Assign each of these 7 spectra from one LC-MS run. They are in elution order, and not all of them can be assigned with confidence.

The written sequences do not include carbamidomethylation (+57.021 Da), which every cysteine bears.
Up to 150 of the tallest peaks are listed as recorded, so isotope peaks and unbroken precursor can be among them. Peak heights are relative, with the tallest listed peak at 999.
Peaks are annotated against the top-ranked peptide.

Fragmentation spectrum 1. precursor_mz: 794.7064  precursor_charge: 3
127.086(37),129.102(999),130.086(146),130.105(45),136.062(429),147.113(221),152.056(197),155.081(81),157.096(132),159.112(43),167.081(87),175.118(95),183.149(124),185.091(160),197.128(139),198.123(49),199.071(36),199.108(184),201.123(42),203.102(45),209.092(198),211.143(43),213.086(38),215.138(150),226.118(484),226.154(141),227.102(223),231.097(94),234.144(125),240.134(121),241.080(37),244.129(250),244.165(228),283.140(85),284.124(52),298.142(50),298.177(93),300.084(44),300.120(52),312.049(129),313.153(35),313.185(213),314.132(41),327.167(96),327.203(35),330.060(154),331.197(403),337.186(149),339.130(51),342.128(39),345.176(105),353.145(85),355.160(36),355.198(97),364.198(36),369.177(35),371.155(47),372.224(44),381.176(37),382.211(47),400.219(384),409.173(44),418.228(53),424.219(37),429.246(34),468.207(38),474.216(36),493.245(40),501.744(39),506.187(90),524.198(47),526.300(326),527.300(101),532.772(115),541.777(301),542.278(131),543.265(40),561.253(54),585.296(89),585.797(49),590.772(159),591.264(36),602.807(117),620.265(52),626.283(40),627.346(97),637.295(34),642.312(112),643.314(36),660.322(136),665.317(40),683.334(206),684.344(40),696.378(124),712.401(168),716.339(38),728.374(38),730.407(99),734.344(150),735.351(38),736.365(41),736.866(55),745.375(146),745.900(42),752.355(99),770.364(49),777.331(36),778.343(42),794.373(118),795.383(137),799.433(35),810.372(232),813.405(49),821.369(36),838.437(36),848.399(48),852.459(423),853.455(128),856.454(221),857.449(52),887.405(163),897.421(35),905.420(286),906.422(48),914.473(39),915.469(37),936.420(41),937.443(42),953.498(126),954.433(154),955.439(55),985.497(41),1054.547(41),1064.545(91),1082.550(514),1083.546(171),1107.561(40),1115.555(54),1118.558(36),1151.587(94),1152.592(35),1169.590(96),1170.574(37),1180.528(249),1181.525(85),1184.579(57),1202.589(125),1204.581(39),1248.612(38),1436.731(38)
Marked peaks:
- 147.113: y1 +K
- 234.144: y2 +S
- 331.197: y3 +P
- 626.283: y5 +KS(+79.97)
- 810.372: y7 +PS
- 954.433: y9 +GS
- 1180.528: y11 +PE
- 590.772: y11(2+)
- 244.129: b2 +DK
- 345.176: b3 +T
- 474.216: b4 +E
- 561.253: b5 +S
- 660.322: b6 +V
- 848.399: b8 +TS
- 905.420: b9 +G
- 501.744: b10(2+) +P
- 1115.555: b11 +L
- 1202.589: b12 +S
- 129.102: y1-H2O
- 130.086: y1-NH3
- 313.185: y3-H2O
- 157.096: y3-H2O(2+)
- 400.219: y4-H3PO4
- 712.401: y7-H3PO4
- 799.433: y8-H3PO4
- 856.454: y9-H3PO4
- 936.420: y9-H2O
- 985.497: y10-H3PO4
- 493.245: y10-H3PO4(2+)
- 1082.550: y11-H3PO4
- 541.777: y11-H3PO4(2+)
- 1169.590: y12-H3PO4
- 585.296: y12-H3PO4(2+)
- 1436.731: y15-H3PO4
- 226.118: b2-H2O
- 227.102: b2-NH3
- 327.167: b3-H2O
- 642.312: b6-H2O
- 887.405: b9-H2O
- 1184.579: b12-H2O
- 734.344: b15-H2O(2+)
- 127.086: int(GP-CO)
- 155.081: int(GP)
- 167.081: int(SP-H2O)
- 183.149: int(PL-CO)
- 185.091: int(SP)
- 201.123: int(VT)
- 203.102: int(TE-CO)
- 211.143: int(PL)
- 213.086: int(TE-H2O)
- 231.097: int(TE)
- 284.124: int(PEG)
- 298.177: int(PLS)
- 314.132: int(SPE)
- 355.198: int(SGPL)
- 371.155: int(SPEG)
- 468.207: int(PEGSP)
- 130.105: y1-H2O 13C
- 542.278: y11-H3PO4(2+) 13C
- 585.797: y12-H3PO4(2+) 13C
- 643.314: b6-H2O 13C
- 906.422: b9 13C
- 955.439: y9 13C
- 1083.546: y11-H3PO4 13C
- 1181.525: y11 13C
Potential peptides:
1. DKTESVTSGPLSPEGSPSKS(+79.97)PSK [85%]
2. DKTESVTSGPLSPEGSPS(+79.97)KSPSK [5%]
3. DKTESVTSGPLSPEGS(+79.97)PSKSPSK [5%]
The site of the modification is ambiguous.

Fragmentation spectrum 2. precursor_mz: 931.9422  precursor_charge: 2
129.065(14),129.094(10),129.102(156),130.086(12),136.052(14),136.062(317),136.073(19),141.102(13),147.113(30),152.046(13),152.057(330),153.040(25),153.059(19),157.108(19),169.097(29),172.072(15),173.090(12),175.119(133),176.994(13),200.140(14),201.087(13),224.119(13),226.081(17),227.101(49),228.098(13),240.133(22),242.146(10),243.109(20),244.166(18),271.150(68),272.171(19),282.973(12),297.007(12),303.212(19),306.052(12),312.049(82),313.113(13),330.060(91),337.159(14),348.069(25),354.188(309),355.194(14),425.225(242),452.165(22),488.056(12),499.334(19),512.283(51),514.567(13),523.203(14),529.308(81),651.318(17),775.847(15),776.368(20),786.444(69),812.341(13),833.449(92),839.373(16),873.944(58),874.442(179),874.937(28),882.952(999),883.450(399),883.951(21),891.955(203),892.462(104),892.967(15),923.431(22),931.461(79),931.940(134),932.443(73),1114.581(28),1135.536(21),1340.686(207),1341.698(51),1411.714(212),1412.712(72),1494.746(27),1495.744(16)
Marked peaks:
- 175.119: y1 +R
- 529.308: y5
- 786.444: y8 +SGL
- 1114.581: y11 +AQE
- 1340.686: y13 +PE
- 1411.714: y14 +A
- 271.150: b2 +RN
- 452.165: b3 +T(+79.97)
- 523.203: b4 +A
- 157.108: y1-H2O
- 512.283: y5-NH3
- 1494.746: y15-H3PO4
- 354.188: b3-H3PO4
- 425.225: b4-H3PO4
- 651.318: b6-H3PO4
- 882.952: prec-H3PO4(2+)
- 923.431: prec-NH3(2+)
- 931.940: prec(2+)
- 141.102: int(AP-CO)
- 169.097: int(AP)
- 173.090: int(EA-CO)
- 201.087: int(EA)
- 227.101: int(PE)
- 355.194: int(SGLP)
- 883.450: prec-H3PO4(2+) 13C
- 883.951: prec-H3PO4(2+) 13C2
- 932.443: prec(2+) 13C
- 1341.698: y13 13C
- 1412.712: y14 13C
- 1495.744: y15-H3PO4 13C
Potential peptides:
1. RNT(+79.97)APEAQESGLPSGLR [90%]

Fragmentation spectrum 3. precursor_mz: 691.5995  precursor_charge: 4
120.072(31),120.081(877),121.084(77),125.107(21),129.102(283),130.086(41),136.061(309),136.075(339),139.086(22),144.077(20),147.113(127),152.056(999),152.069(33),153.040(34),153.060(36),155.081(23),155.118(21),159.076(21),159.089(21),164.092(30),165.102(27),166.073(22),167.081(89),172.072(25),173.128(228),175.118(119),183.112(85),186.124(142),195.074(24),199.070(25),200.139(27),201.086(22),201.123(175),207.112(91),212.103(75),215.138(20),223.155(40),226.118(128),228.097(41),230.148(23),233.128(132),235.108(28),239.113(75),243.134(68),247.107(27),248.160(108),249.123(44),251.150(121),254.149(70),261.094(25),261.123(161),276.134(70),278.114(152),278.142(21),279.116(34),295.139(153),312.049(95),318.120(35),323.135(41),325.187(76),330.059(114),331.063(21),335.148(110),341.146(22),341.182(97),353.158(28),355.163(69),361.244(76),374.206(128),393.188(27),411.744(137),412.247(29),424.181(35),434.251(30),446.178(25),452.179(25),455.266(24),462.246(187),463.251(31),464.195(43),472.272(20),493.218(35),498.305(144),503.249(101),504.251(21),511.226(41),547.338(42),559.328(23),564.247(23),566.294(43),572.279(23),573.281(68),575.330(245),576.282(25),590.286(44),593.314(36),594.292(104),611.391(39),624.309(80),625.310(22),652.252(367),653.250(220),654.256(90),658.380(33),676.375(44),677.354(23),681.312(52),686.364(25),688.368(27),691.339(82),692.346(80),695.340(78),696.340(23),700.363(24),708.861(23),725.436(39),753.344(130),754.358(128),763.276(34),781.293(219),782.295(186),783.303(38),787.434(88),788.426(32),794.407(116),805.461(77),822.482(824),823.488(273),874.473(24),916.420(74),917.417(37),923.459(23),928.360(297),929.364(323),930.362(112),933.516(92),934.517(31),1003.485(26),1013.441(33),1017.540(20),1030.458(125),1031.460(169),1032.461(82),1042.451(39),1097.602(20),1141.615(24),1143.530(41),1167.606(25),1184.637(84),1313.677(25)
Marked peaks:
- 147.113: y1 +K
- 248.160: y2 +T
- 361.244: y3 +I
- 498.305: y4 +H
- 611.391: y5 +L
- 725.436: y6 +N
- 822.482: y7 +P
- 411.744: y7(2+)
- 1097.602: y9 +FQ
- 1184.637: y10 +S
- 1313.677: y11 +E
- 201.123: b2 +LS
- 129.102: y1-H2O
- 130.086: y1-NH3
- 230.148: y2-H2O
- 805.461: y7-NH3
- 933.516: y8-NH3
- 1167.606: y10-NH3
- 183.112: b2-H2O
- 254.149: b3-H2O
- 341.182: b4-H3PO4
- 566.294: b6-H3PO4
- 695.340: b7-H3PO4
- 794.407: b8-H3PO4
- 173.128: a2
- 325.187: int(PNL)
- 355.163: int(PQE)
- 374.206: int(PYL)
- 462.246: int(PNLH)
- 503.249: int(PYLE)
- 575.330: int(PNLHI)
- 676.375: int(PNLHIT)
- 120.081: F immonium
- 136.075: Y immonium
- 121.084: F immonium 13C
- 412.247: y7(2+) 13C
- 463.251: int(PNLH) 13C
- 504.251: int(PYLE) 13C
- 696.340: b7-H3PO4 13C
- 823.488: y7 13C
- 934.517: y8-NH3 13C
Potential peptides:
1. LSAS(+79.97)PQEVGKPYLESFQPNLHITK [90%]

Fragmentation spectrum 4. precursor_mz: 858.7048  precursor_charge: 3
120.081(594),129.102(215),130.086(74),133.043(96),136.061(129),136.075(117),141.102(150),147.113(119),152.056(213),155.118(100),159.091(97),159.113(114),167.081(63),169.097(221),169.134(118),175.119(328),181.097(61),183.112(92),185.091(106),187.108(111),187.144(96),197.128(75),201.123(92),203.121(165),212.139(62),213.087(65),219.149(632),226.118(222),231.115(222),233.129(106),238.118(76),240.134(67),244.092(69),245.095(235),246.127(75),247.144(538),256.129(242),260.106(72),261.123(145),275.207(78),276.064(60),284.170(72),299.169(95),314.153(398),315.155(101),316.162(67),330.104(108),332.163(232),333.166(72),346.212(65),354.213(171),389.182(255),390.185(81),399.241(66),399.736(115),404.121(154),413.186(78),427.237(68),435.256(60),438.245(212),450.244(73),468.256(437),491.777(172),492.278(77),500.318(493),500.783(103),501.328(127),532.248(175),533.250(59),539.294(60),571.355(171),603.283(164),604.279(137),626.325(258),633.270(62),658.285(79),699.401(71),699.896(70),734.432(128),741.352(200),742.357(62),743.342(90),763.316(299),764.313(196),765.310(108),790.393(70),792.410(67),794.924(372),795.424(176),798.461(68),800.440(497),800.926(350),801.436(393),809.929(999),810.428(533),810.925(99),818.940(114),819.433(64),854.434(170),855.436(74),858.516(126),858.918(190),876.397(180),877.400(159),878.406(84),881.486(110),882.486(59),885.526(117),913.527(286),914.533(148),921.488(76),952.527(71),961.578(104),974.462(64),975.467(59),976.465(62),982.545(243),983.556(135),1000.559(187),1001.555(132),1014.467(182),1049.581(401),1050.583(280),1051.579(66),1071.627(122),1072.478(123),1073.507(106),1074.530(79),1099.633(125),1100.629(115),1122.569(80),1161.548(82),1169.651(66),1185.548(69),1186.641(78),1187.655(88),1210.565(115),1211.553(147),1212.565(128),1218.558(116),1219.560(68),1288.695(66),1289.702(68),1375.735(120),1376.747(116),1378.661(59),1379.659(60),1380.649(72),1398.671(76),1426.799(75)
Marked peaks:
- 147.113: y1 +K
- 284.170: y2 +H
- 468.256: y4 +PS
- 539.294: y5 +A
- 626.325: y6 +S
- 741.352: y7 +D
- 854.434: y8 +L
- 1014.467: y9 +C
- 1218.558: y11 +GF
- 247.144: b2 +VF
- 346.212: b3 +V
- 129.102: y1-H2O
- 130.086: y1-NH3
- 450.244: y4-H2O
- 226.118: y4-NH3(2+)
- 743.342: y14-H3PO4(2+)
- 219.149: a2
- 238.118: int(PTG-H2O)
- 256.129: int(PTG)
- 404.121: int(CDQ)
- 120.081: F immonium
- 133.043: C(cam) immonium
- 742.357: y7 13C
- 855.436: y8 13C
- 1219.560: y11 13C
Potential peptides:
1. VFVCDQLES(+79.97)PTGFCLDSAPSHK [90%]
2. VFVCDQLESPT(+79.97)GFCLDSAPSHK [10%]
The site of the modification is ambiguous.

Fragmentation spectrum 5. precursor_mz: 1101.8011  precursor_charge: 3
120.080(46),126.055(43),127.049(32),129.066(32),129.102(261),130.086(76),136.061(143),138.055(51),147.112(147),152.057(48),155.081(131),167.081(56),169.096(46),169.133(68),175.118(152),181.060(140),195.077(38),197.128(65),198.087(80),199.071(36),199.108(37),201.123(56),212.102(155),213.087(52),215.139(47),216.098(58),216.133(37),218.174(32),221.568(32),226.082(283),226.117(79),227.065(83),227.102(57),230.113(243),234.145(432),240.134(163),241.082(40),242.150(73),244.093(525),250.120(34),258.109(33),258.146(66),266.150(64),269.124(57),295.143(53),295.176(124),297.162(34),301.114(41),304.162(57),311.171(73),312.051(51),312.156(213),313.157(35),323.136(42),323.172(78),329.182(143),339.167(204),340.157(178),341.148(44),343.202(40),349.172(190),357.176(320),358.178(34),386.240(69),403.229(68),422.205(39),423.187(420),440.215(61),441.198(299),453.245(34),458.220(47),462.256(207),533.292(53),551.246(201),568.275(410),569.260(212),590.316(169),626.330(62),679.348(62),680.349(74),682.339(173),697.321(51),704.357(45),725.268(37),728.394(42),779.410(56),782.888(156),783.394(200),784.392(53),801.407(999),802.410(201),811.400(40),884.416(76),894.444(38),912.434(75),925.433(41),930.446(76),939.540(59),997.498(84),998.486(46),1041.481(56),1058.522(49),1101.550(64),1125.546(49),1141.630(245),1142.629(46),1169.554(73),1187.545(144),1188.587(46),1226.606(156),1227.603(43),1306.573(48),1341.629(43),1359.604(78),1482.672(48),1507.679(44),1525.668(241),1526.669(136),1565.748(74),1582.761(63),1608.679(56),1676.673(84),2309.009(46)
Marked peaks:
- 147.112: y1 +K
- 234.145: y2 +S
- 349.172: y3 +D
- 462.256: y4 +L
- 533.292: y5 +A
- 590.316: y6 +G
- 704.357: y7 +N
- 801.407: y8 +P
- 930.446: y9 +E
- 1058.522: y10 +Q
- 1187.545: y11 +E
- 1359.604: y13 +GD
- 244.093: b2 +QD
- 357.176: b3 +I
- 458.220: b4 +T
- 697.321: b11(2+)
- 129.102: y1-H2O
- 130.086: y1-NH3
- 216.133: y2-H2O
- 258.146: y5-H2O(2+)
- 783.394: y8-H2O
- 912.434: y9-H2O
- 1041.481: y10-NH3
- 1169.554: y11-H2O
- 1525.668: y15-H3PO4
- 226.082: b2-H2O
- 227.065: b2-NH3
- 339.167: b3-H2O
- 440.215: b4-H2O
- 441.198: b4-NH3
- 568.275: b5-H2O
- 569.260: b5-NH3
- 682.339: b6-NH3
- 1582.761: b14-H3PO4
- 216.098: a2
- 329.182: a3
- 129.066: int(GA)
- 197.128: int(IT-H2O)
- 199.108: int(TP)
- 212.102: int(PN)
- 215.139: int(IT)
- 227.102: int(EP)
- 230.113: int(TQ)
- 242.150: int(QL)
- 258.109: int(EQ)
- 269.124: int(PNG)
- 323.136: int(EPN-H2O)
- 341.148: int(EPN)
- 453.245: int(PNGAL)
- 358.178: b3 13C
- 784.392: y8-H2O 13C
- 802.410: y8 13C
- 1526.669: y15-H3PO4 13C
Potential peptides:
1. QDITQLEES(+79.97)IRADTPS(+79.97)GDEQEPNGALDSK [45%]
2. QDITQLEESIRADT(+79.97)PS(+79.97)GDEQEPNGALDSK [40%]
3. QDITQLEES(+79.97)IRADT(+79.97)PSGDEQEPNGALDSK [15%]
The site of the modification is ambiguous.

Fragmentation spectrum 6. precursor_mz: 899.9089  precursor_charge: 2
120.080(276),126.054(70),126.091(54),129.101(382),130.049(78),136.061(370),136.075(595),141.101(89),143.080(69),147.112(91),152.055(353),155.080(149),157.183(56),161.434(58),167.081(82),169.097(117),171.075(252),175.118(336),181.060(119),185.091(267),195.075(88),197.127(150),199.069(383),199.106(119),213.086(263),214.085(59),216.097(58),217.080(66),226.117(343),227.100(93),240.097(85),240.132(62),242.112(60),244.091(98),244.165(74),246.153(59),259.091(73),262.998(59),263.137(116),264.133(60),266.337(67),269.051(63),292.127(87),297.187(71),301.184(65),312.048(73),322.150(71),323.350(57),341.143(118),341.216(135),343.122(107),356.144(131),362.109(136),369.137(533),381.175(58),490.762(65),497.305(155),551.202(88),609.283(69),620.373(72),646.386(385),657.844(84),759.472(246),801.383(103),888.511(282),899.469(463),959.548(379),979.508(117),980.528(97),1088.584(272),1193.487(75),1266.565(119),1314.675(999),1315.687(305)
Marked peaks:
- 175.118: y1 +R
- 246.153: y2 +A
- 646.386: y6
- 759.472: y7 +L
- 888.511: y8 +E
- 959.548: y9 +A
- 1088.584: y10 +E
- 1314.675: y12 +PE
- 657.844: y12(2+)
- 269.051: b2 +S(+79.97)T
- 171.075: b2-H3PO4
- 356.144: int(EPE)
- 1315.687: y12 13C
Potential peptides:
1. S(+79.97)TSEPEEAELSLSLAR [80%]
2. ST(+79.97)SEPEEAELSLSLAR [15%]
The site of the modification is ambiguous.

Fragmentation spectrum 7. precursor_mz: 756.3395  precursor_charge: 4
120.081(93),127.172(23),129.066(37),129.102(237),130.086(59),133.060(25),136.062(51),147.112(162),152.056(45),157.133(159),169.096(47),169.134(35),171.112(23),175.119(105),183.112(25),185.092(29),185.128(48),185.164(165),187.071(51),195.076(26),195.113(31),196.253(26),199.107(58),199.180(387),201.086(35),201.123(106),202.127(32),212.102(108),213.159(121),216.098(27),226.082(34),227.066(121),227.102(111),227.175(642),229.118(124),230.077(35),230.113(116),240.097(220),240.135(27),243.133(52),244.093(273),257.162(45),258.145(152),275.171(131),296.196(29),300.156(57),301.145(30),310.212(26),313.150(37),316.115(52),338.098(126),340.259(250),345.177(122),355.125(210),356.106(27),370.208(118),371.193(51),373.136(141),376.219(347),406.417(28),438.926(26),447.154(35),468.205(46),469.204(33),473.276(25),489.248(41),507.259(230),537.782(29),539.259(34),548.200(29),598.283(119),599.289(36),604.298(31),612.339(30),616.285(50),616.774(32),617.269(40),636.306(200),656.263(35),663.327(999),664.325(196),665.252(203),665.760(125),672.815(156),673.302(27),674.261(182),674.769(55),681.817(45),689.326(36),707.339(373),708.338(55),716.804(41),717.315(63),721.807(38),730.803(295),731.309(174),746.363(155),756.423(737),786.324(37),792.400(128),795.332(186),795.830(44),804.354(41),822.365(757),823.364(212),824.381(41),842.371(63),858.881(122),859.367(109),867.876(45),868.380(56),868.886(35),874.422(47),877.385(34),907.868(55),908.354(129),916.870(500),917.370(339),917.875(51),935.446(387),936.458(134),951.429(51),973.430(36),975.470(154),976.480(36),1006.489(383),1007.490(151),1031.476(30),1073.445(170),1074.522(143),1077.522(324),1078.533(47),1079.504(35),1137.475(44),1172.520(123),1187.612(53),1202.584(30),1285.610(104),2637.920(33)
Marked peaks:
- 147.112: y1 +K
- 275.171: y2 +Q
- 376.219: y3 +T
- 507.259: y4 +M
- 636.306: y5 +E
- 707.339: y6 +A
- 822.365: y7 +D
- 935.446: y8 +L
- 1006.489: y9 +A
- 1077.522: y10 +A
- 539.259: y10(2+)
- 345.177: b3 +KSE
- 908.354: b8
- 674.261: b13(2+)
- 730.803: b14(2+) +I
- 795.332: b15(2+) +E
- 859.367: b16(2+) +Q
- 916.870: b17(2+) +D
- 973.430: b18(2+) +L
- 129.102: y1-H2O
- 130.086: y1-NH3
- 257.162: y2-H2O
- 258.145: y2-NH3
- 489.248: y4-H2O
- 689.326: y6-H2O
- 804.354: y7-H2O
- 199.107: b2-NH3
- 598.283: b6-H3PO4
- 665.252: b13-H2O(2+)
- 681.817: b14-H3PO4(2+)
- 721.807: b14-H2O(2+)
- 786.324: b15-H2O(2+)
- 867.876: b17-H3PO4(2+)
- 907.868: b17-H2O(2+)
- 157.133: int(AI-CO)
- 185.092: int(PS)
- 185.128: int(AI)
- 187.071: int(DA)
- 201.086: int(AE)
- 201.123: int(DL-CO)
- 212.102: int(TQ-H2O)
- 216.098: int(QD-CO)
- 227.102: int(EP)
- 229.118: int(DL)
- 230.113: int(TQ)
- 243.133: int(IE)
- 244.093: int(QD)
- 300.156: int(DLA)
- 316.115: int(DAE)
- 355.125: int(EQD-H2O)
- 371.193: int(IEQ)
- 373.136: int(EQD)
- 447.154: int(DAEM)
- 202.127: int(DL-CO) 13C
- 599.289: b6-H3PO4 13C
- 665.760: b13-H2O(2+) 13C
- 674.769: b13(2+) 13C
- 708.338: y6 13C
- 731.309: b14(2+) 13C
- 795.830: b15(2+) 13C
- 823.364: y7 13C
- 868.380: b17-H3PO4(2+) 13C
- 868.886: b17-H3PO4(2+) 13C2
- 917.370: b17(2+) 13C
- 917.875: b17(2+) 13C2
- 936.458: y8 13C
- 1007.490: y9 13C
- 1078.533: y10 13C
Potential peptides:
1. KSEPSS(+79.97)PDHGSSAIEQDLAALDAEMTQK [35%]
2. KSEPSSPDHGS(+79.97)SAIEQDLAALDAEMTQK [25%]
3. KSEPS(+79.97)SPDHGSSAIEQDLAALDAEMTQK [20%]
4. KSEPSSPDHGSS(+79.97)AIEQDLAALDAEMTQK [15%]
The site of the modification is ambiguous.

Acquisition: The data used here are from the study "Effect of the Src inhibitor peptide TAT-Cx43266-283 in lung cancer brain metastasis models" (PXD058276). Origin (species): Mus musculus. Lysis in 8 M urea/HEPES with phosphatase inhibitors, reduction with DTT, alkylation with iodoacetamide, immobilized trypsin digestion, AssayMAP Bravo desalting and TiO2 phosphopeptide enrichment; LC-MS/MS on a Q Exactive. Conditions of this sample: extract: phosphopeptides (titanium dioxide enrichment). Digestion was done with trypsin. Run on Q Exactive.